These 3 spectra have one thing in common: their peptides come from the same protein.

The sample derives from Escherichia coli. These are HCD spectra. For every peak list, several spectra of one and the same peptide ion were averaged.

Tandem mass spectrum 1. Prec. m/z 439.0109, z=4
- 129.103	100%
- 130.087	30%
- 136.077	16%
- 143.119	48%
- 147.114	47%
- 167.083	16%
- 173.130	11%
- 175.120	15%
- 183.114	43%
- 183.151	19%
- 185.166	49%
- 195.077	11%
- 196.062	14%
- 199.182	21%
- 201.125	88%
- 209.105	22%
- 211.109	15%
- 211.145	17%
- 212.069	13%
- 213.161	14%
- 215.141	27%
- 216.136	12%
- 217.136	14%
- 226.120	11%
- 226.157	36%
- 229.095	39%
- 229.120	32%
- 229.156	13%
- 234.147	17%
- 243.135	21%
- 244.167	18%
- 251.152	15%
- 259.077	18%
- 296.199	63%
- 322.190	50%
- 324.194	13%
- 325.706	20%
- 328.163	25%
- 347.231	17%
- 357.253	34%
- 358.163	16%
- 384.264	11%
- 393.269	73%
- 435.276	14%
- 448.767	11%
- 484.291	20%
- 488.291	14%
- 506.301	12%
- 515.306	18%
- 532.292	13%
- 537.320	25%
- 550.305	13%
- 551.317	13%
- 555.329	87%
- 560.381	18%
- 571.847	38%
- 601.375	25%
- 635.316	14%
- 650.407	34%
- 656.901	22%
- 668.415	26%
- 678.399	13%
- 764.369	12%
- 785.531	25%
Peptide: NNVIGLLEDPKSVVKK, 99%
Fragment matches: 147.114 -> y1 +K | 560.381 -> y5 | 785.531 -> y7 +PK | 393.269 -> y7^2+ | 515.306 -> y9^2+ +ED | 571.847 -> y10^2+ +L | 656.901 -> y12^2+ +GL | 229.095 -> b2 +NN | 328.163 -> b3 +V | 129.103 -> y1-H2O | 130.087 -> y1-NH3 | 357.253 -> y3-NH3 | 384.264 -> y7-H2O^2+ | 506.301 -> y9-H2O^2+ | 212.069 -> b2-NH3 | 358.163 -> internal LED

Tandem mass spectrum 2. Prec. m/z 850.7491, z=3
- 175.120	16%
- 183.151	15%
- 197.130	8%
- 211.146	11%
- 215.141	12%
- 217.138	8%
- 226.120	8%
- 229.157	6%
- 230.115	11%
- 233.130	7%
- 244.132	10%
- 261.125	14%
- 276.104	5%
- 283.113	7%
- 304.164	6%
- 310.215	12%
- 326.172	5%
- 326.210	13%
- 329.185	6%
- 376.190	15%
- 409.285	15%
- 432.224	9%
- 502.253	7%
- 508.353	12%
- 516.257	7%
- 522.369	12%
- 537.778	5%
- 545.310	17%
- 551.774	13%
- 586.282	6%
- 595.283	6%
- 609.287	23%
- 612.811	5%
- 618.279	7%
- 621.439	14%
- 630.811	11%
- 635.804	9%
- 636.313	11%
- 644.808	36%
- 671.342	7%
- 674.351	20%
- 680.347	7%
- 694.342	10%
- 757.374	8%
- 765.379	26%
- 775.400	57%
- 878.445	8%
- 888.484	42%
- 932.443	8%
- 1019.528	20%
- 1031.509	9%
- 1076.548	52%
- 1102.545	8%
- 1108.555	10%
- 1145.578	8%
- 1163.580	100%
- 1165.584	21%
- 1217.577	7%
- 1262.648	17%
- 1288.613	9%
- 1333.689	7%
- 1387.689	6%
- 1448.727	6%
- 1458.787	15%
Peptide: M(+15.99)YGHLKGEVADAVSGMLTELQER, 99%
Fragment matches: 175.120 -> y1 +R | 304.164 -> y2 +E | 432.224 -> y3 +Q | 545.310 -> y4 +L | 674.351 -> y5 +E | 775.400 -> y6 +T | 888.484 -> y7 +L | 1019.528 -> y8 +M | 1076.548 -> y9 +G | 1163.580 -> y10 +S | 1262.648 -> y11 +V | 1333.689 -> y12 +A | 1448.727 -> y13 +D | 618.279 -> b5 | 932.443 -> b8 +KGE | 1031.509 -> b9 +V | 516.257 -> b9^2+ | 1102.545 -> b10 +A | 551.774 -> b10^2+ | 1217.577 -> b11 +D | 609.287 -> b11^2+ | 1288.613 -> b12 +A | 644.808 -> b12^2+ | 1387.689 -> b13 +V | 694.342 -> b13^2+ | 1145.578 -> y10-H2O | 635.804 -> b12-H2O^2+ | 283.113 -> a2 | 197.130 -> internal LT-H2O | 215.141 -> internal LT | 226.120 -> internal VSG-H2O | 244.132 -> internal VSG | 276.104 -> internal SGM | 636.313 -> b12-H2O^2+ M+1

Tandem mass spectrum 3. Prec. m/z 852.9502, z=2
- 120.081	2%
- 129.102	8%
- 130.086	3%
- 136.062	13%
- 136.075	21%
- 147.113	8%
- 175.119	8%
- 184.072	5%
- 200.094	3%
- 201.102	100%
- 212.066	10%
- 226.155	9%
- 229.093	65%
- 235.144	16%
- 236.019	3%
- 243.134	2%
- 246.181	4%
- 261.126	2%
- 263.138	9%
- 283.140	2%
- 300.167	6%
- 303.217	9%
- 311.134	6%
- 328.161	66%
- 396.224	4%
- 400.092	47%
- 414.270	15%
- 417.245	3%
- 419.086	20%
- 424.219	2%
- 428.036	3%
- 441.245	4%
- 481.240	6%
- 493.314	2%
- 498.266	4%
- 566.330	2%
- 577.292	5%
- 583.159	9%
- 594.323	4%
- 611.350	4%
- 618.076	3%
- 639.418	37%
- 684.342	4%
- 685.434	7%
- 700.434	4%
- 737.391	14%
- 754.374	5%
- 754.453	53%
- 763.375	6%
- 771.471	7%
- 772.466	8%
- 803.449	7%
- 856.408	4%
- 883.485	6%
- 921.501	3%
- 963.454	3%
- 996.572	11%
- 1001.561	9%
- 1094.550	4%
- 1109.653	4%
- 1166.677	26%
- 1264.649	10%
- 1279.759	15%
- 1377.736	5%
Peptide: NNVIGLLEDPKS(+79.97)VVK, 99%
Fragment matches: 147.113 -> y1 +K | 246.181 -> y2 +V | 737.391 -> y6 | 1094.550 -> y9 +LED | 1264.649 -> y11 +GL | 1377.736 -> y12 +I | 229.093 -> b2 +NN | 328.161 -> b3 +V | 441.245 -> b4 +I | 498.266 -> b5 +G | 611.350 -> b6 +L | 129.102 -> y1-H2O | 130.086 -> y1-NH3 | 414.270 -> y4-H3PO4 | 639.418 -> y6-H3PO4 | 883.485 -> y8-H3PO4 | 963.454 -> y8-H2O | 996.572 -> y9-H3PO4 | 1109.653 -> y10-H3PO4 | 1166.677 -> y11-H3PO4 | 1279.759 -> y12-H3PO4 | 212.066 -> b2-NH3 | 311.134 -> b3-NH3 | 424.219 -> b4-NH3 | 481.240 -> b5-NH3 | 594.323 -> b6-NH3 | 300.167 -> a3 | 226.155 -> internal PK | 243.134 -> internal LE

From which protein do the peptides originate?
Tryptophan--tRNA ligase (trpS, P00954).

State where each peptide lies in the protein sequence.
NNVIGLLEDPKSVVK (204-218), NNVIGLLEDPKSVVKK (204-219), MYGHLKGEVADAVSGMLTELQER (269-291).

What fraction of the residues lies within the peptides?
Residues covered: 39; residues in the protein: 334; coverage: 12%.